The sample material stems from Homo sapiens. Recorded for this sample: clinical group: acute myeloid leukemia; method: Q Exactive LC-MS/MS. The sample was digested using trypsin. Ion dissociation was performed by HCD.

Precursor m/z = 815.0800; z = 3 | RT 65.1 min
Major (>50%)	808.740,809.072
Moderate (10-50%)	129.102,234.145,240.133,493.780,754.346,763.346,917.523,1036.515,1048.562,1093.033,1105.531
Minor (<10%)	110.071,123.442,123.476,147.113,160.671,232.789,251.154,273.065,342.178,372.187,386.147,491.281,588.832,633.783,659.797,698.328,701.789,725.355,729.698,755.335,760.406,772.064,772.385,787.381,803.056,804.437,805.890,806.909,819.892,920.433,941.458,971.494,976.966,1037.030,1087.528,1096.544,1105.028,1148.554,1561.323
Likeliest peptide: EKNESNKSSFDKMIEAIKESK selected as M+1, 90%
Molecular formula: C103H172N28O38S; Calculated mass: 2441.2108 Da; Backbone bonds with an ion: 11 of 20; Protein: FACT complex subunit SPT16 (SUPT16H, Q9Y5B9)
Fragment ions: 129.102 is y1-H2O | 147.113 is y1 | 234.145 is y2 | 240.133 is b2-H2O | 372.187 is b3 | 491.281 is y4 | 588.832 is y10^2 | 633.783 is b11^2 | 754.346 is b13-H2O^2 | 763.346 is b13^2 | 804.437 is y7 | 806.909 is y14^2 | 808.740 is p-H2O^3 | 809.072 is p-NH3^3 | 819.892 is b14^2 | 917.523 is y8 | 971.494 is y17^2 | 1048.562 is y9 | 1093.033 is y19^2 | 1096.544 is b19-NH3^2 | 1105.028 is b19^2 | 1105.531 is b19^2 13C | 1148.554 is b20^2